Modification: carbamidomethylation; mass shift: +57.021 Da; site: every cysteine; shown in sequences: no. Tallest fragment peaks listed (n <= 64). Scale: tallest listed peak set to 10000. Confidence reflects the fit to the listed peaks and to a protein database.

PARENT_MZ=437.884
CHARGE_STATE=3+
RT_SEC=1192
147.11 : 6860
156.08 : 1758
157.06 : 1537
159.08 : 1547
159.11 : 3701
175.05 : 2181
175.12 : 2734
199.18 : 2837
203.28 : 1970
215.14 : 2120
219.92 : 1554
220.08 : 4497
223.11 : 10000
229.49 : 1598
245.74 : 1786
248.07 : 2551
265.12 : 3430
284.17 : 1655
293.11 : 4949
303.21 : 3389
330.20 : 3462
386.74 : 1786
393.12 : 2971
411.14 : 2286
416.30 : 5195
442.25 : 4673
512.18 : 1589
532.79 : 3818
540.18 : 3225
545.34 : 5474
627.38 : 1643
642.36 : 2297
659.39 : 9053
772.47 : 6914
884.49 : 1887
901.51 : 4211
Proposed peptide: CSYELNEIRK
P(correct): 0.99
Modifications: only the fixed ones; Chemical formula: C55H90N16O19S; Matched intensity: 69%; Bond coverage: 8 of 9
Fragment matches: 659.39 = y5 | 772.47 = y6 | 147.11 = y1 | 545.34 = y4 | 416.30 = y3 | 293.11 = internal-YE | 442.25 = y7-H2O²⁺ | 220.08 = a2 | 901.51 = y7 | 532.79 = y8²⁺ | 330.20 = y5²⁺ | 265.12 = internal-YE-CO | 303.21 = y2 | 540.18 = b4 | 393.12 = b3-H2O | 248.07 = b2 | 642.36 = y5-NH3 | 411.14 = b3 | 884.49 = y7-NH3 | 386.74 = y6²⁺ | 512.18 = a4

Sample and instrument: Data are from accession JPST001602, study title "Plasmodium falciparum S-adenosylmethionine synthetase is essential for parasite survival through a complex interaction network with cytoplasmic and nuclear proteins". Recorded for this sample: organism: Plasmodium falciparum; strain: NF54; extract: streptavidin pull-down of biotinylated proteins; method: nanoLC-MS/MS Orbitrap Exploris 480 DDA positive mode. The digestion used trypsin. Fragmentation was carried out by HCD.